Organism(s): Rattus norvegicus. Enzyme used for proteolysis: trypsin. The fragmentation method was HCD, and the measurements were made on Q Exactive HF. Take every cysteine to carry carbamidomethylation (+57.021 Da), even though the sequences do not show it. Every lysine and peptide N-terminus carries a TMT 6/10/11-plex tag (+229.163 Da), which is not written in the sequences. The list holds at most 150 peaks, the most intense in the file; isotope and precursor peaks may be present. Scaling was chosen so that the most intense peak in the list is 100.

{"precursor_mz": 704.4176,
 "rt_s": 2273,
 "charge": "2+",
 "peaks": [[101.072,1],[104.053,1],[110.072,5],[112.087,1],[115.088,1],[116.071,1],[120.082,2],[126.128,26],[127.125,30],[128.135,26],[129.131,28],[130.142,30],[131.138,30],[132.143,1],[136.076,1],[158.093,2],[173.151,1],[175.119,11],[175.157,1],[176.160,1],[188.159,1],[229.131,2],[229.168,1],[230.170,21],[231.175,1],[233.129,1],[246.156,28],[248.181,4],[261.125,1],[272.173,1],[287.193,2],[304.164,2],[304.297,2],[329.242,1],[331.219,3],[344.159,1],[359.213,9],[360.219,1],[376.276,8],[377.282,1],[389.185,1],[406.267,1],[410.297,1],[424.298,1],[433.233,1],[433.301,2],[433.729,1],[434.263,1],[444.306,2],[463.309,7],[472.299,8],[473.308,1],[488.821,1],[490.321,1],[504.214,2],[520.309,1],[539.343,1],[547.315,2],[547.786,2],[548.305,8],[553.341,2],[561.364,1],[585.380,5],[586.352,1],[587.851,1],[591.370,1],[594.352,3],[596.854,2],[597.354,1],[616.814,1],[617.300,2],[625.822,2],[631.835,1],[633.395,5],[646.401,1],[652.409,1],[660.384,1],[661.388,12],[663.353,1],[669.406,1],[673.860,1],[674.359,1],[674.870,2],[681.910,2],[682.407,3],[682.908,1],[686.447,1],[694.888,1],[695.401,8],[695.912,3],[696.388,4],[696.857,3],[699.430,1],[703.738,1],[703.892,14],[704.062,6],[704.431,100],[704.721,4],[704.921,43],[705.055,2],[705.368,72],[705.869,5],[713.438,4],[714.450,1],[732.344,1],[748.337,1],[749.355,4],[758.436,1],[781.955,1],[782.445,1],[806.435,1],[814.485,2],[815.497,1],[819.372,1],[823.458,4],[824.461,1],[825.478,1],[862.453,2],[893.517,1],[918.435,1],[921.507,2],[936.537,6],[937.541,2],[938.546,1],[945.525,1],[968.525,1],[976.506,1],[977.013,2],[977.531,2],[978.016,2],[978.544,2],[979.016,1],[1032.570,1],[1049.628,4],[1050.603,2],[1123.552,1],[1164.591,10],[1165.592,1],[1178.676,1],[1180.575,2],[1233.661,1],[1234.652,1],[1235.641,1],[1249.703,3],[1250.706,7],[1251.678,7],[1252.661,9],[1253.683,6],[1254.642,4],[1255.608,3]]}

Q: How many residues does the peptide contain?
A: Peptide length = 8 residues.

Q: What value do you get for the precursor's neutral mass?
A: Subtract 1.00728 from the m/z and multiply the result by 2: 1406.821 Da.

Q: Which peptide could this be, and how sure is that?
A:
1. EILQTMSK (99%)

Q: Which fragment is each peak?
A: 101.07 immonium Q, 104.05 immonium M, 126.13 reporter, 127.13 reporter, 128.14 reporter, 129.13 reporter, 130.14 reporter, 131.14 reporter, 132.14 reporter isotope, 230.17 tag ion, 231.18 tag ion isotope, 331.22 a1, 359.21 b1, 360.22 b1 isotope, 376.28 y1, 377.28 y1 isotope, 444.31 a2, 463.31 y2, 472.30 b2, 585.38 b3, 594.35 y3, 695.40 y4, 695.91 parent-17^2, 713.44 b4, 806.44 y5-17, 814.49 b5, 823.46 y5, 824.46 y5 isotope, 936.54 y6, 937.54 y6 isotope, 938.55 y6 2nd isotope, 945.53 b6, 1032.57 b7, 1049.63 y7

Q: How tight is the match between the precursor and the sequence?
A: The m/z calculates to 704.4177, so the error is -0.2 ppm.